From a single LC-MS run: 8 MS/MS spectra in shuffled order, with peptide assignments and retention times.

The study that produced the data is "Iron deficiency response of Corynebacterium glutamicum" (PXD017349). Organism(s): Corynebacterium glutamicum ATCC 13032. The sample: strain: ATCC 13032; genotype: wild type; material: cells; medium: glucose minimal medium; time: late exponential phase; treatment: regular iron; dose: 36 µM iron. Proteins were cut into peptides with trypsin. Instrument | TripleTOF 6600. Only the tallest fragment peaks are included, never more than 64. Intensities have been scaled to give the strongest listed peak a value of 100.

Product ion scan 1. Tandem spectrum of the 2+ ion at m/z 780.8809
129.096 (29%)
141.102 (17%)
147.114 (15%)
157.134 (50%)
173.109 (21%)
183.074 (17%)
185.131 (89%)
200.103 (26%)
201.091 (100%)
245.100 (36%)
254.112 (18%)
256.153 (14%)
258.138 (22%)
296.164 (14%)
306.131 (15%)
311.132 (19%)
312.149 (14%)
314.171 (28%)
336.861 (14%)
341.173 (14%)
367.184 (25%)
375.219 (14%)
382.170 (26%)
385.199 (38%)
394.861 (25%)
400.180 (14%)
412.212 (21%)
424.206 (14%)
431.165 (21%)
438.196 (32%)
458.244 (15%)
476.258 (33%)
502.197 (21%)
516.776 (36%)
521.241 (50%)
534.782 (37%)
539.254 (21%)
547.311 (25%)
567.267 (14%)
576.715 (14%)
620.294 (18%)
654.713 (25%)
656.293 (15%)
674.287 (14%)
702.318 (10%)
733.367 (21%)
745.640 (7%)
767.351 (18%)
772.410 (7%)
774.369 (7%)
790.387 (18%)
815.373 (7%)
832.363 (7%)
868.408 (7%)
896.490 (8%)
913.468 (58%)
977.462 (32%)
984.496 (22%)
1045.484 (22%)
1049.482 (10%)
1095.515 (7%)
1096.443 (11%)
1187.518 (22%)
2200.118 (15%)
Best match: LAEAQAPM(+15.99)GEATVEK
Posterior probability: 99%
Runners-up: -
Ion assignments: 147.114 = y(1)+, 375.219 = y(3)+, 547.311 = y(5)+, 733.367 = y(7)+, 367.184 = y(7)++, 977.462 = y(9)+, 185.131 = b(2)+, 314.171 = b(3)+, 913.468 = y(9)-CH4SO+, 984.496 = y(10)-CH4SO+, 296.164 = b(3)-H2O+, 567.267 = b(6)-NH3+, 157.134 = a(2)+, 400.180 = int(AEAQ), 502.197 = int(PM(+15.99)GEA)
Eluted at 23.0 min

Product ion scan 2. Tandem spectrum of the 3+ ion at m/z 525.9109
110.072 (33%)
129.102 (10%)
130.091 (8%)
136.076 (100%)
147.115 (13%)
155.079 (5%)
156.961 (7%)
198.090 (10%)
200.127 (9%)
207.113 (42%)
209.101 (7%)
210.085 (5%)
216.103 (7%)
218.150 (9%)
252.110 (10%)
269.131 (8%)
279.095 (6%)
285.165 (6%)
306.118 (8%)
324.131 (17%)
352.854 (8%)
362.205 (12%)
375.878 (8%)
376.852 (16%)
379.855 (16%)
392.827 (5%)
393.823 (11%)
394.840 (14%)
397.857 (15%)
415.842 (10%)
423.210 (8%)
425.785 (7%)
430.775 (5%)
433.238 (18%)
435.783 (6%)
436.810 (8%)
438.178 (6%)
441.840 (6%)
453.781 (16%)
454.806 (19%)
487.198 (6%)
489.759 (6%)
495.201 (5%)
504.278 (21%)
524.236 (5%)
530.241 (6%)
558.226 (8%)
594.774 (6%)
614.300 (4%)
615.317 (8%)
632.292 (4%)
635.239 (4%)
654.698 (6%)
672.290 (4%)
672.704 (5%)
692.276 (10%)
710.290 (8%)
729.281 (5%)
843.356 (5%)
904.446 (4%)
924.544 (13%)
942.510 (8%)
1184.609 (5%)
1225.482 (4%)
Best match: AYDAHNGNTQAAGSAK
Posterior probability: 99%
Runners-up: -
Ion assignments: 147.115 = y(1)+, 218.150 = y(2)+, 362.205 = y(4)+, 433.238 = y(5)+, 504.278 = y(6)+, 904.446 = y(10)+, 558.226 = b(5)+, 729.281 = b(7)+, 129.102 = y(1)-H2O+, 615.317 = y(7)-NH3+, 207.113 = a(2)+, 324.131 = int(DAH), 110.072 = immonium H, 136.076 = immonium Y
Eluted at 8.0 min

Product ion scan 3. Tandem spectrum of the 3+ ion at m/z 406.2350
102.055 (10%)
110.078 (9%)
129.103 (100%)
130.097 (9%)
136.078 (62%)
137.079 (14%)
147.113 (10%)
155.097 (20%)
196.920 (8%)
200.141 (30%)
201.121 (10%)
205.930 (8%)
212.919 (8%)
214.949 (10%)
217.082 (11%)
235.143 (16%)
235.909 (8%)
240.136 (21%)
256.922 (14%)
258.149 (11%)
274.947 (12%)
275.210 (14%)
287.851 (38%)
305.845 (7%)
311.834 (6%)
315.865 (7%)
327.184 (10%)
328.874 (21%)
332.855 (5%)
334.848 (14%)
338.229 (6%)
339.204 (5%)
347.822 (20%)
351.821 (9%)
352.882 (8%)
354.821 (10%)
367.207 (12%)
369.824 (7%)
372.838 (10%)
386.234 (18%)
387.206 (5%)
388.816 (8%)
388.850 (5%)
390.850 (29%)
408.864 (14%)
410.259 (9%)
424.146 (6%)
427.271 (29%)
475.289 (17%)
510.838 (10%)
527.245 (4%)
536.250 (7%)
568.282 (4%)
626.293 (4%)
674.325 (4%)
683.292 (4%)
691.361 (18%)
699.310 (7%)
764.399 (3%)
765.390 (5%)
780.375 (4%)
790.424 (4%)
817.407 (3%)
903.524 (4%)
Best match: AKNLVSEAEKK
Posterior probability: 99%
Runners-up: -
Ion assignments: 147.113 = y(1)+, 275.210 = y(2)+, 475.289 = y(4)+, 691.361 = y(6)+, 790.424 = y(7)+, 903.524 = y(8)+, 200.141 = b(2)+, 427.271 = b(4)+, 129.103 = y(1)-H2O+, 386.234 = y(3)-H2O+, 674.325 = y(6)-NH3+, 387.206 = y(7)-NH3++, 102.055 = immonium E
Eluted at 12.6 min

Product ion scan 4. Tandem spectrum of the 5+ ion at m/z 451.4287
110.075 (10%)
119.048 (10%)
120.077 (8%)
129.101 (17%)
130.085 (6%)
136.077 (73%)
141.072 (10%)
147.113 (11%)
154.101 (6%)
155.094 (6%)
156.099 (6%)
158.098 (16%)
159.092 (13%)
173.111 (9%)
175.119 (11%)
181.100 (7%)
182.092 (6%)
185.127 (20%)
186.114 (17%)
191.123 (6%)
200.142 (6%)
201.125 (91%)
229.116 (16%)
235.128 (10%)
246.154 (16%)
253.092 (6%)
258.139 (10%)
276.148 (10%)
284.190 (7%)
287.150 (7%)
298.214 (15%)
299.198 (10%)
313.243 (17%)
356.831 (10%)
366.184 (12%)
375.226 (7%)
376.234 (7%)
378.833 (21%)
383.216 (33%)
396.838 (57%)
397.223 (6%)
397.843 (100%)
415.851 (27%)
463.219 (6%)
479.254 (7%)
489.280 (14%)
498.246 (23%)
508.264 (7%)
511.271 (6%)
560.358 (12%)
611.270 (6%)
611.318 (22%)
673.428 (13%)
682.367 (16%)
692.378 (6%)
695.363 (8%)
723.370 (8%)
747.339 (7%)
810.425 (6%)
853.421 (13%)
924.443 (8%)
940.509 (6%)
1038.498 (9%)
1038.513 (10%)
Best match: NAFRPHTVDELYQALDHAR
Posterior probability: 99%
Runners-up: -
Ion assignments: 175.119 = y(1)+, 246.154 = y(2)+, 383.216 = y(3)+, 498.246 = y(4)+, 611.318 = y(5)+, 682.367 = y(6)+, 810.425 = y(7)+, 723.370 = b(6)+, 1038.513 = b(9)+, 366.184 = y(3)-NH3+, 136.077 = immonium Y
Eluted at 67.4 min

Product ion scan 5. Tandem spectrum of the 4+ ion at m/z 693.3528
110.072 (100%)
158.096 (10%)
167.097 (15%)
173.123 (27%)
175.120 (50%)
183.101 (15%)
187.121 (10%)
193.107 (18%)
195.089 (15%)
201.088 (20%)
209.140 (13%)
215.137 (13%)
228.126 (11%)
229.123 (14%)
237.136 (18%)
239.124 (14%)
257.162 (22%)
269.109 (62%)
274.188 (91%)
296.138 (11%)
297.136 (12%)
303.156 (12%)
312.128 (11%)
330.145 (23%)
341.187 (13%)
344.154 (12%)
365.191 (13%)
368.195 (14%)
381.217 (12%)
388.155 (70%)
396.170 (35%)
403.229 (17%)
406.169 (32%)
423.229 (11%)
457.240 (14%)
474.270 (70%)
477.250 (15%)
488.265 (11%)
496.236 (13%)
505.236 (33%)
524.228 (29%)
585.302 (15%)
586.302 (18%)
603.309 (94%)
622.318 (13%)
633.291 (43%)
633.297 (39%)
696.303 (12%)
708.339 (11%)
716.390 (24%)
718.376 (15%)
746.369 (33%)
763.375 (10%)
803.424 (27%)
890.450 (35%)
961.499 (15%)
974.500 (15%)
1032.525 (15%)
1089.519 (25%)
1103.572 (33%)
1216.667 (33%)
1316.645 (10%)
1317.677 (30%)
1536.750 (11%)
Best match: HMHVQIIDDVAGHTLAAASSIEAEVR
Posterior probability: 99%
Runners-up: -
Ion assignments: 175.120 = y(1)+, 274.188 = y(2)+, 403.229 = y(3)+, 474.270 = y(4)+, 603.309 = y(5)+, 716.390 = y(6)+, 803.424 = y(7)+, 890.450 = y(8)+, 961.499 = y(9)+, 1032.525 = y(10)+, 1103.572 = y(11)+, 1216.667 = y(12)+, 1317.677 = y(13)+, 269.109 = b(2)+, 406.169 = b(3)+, 505.236 = b(4)+, 633.291 = b(5)+, 746.369 = b(6)+, 974.500 = b(8)+, 1089.519 = b(9)+, 1316.645 = b(12)+, 257.162 = y(2)-NH3+, 457.240 = y(4)-NH3+, 229.123 = y(4)-NH3++, 585.302 = y(5)-H2O+, 388.155 = b(3)-H2O+, 1536.750 = b(14)-H2O+, 195.089 = int(GH), 201.088 = int(EA), 209.140 = int(HV-CO), 237.136 = int(HV), 296.138 = int(GHT), 365.191 = int(HVQ), 496.236 = int(MHVQ), 110.072 = immonium H
Eluted at 78.9 min

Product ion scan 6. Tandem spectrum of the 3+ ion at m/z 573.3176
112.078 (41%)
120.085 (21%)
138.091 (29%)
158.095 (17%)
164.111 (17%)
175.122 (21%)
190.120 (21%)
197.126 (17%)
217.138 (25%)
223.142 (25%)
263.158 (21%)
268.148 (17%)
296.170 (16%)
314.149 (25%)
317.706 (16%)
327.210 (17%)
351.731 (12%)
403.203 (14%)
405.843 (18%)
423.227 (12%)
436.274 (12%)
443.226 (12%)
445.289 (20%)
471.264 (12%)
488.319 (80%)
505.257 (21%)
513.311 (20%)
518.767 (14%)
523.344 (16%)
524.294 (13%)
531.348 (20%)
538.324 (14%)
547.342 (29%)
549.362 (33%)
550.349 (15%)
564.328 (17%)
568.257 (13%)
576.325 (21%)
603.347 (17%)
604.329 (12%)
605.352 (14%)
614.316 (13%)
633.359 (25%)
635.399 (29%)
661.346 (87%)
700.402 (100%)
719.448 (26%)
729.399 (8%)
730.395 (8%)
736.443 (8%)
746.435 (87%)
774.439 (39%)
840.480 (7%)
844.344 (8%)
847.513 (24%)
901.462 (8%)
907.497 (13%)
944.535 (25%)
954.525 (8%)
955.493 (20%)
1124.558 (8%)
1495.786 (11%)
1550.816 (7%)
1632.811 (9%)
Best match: RQGYVGIPFPDTIVR
Posterior probability: 99%
Runners-up: -
Ion assignments: 175.122 = y(1)+, 488.319 = y(4)+, 603.347 = y(5)+, 700.402 = y(6)+, 944.535 = y(8)+, 505.257 = b(4)+, 604.329 = b(5)+, 661.346 = b(6)+, 774.439 = b(7)+, 158.095 = y(1)-NH3+, 268.148 = b(2)-NH3+, 746.435 = a(7)+
Eluted at 72.3 min

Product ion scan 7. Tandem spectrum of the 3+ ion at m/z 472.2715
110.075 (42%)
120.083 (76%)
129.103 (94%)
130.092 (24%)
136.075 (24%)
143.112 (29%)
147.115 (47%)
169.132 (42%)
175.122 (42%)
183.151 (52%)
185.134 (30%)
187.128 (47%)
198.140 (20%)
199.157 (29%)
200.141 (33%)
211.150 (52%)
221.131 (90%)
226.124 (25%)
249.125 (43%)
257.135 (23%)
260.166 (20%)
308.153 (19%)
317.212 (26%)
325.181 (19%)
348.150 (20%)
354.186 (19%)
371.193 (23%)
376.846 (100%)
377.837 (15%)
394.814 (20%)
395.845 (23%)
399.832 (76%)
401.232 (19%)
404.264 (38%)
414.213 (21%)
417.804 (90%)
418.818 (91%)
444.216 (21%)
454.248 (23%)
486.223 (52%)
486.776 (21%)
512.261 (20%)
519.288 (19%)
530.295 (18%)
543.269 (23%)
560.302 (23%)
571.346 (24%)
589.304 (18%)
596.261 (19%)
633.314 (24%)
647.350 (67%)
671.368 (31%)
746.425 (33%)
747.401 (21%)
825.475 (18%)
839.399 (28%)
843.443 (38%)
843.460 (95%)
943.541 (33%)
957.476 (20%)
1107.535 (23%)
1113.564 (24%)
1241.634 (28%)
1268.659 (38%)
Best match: TFLPIPVQDKTR
Posterior probability: 99%
Runners-up: -
Ion assignments: 175.122 = y(1)+, 404.264 = y(3)+, 519.288 = y(4)+, 647.350 = y(5)+, 746.425 = y(6)+, 843.460 = y(7)+, 249.125 = b(2)+, 825.475 = y(7)-H2O+, 221.131 = a(2)+, 120.083 = immonium F
Eluted at 58.7 min

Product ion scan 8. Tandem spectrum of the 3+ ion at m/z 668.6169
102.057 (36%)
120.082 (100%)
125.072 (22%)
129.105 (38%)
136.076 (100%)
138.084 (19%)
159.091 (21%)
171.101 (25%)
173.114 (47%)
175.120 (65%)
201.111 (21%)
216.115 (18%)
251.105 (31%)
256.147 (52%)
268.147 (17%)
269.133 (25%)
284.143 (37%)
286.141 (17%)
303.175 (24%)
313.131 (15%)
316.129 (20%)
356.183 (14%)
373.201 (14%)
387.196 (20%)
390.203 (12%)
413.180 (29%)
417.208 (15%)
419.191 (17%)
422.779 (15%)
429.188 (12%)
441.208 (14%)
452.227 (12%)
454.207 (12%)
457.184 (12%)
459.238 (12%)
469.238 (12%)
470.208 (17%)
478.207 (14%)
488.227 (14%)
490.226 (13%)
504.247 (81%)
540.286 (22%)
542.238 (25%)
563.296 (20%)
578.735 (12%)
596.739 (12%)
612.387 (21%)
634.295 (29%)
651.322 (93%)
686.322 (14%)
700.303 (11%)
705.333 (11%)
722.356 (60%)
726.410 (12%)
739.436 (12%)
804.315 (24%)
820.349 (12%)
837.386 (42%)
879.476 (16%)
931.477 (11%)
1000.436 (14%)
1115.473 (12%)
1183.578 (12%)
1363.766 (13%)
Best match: AEPWEEFDYDAFNSQR
Posterior probability: 99%
Runners-up: -
Ion assignments: 175.120 = y(1)+, 303.175 = y(2)+, 390.203 = y(3)+, 504.247 = y(4)+, 651.322 = y(5)+, 722.356 = y(6)+, 837.386 = y(7)+, 419.191 = y(7)++, 1000.436 = y(8)+, 1115.473 = y(9)+, 634.295 = y(5)-NH3+, 705.333 = y(6)-NH3+, 820.349 = y(7)-NH3+, 316.129 = int(WE), 413.180 = int(EPW), 804.315 = int(PWEEFD), 120.082 = immonium F, 136.076 = immonium Y, 159.091 = immonium W
Eluted at 76.4 min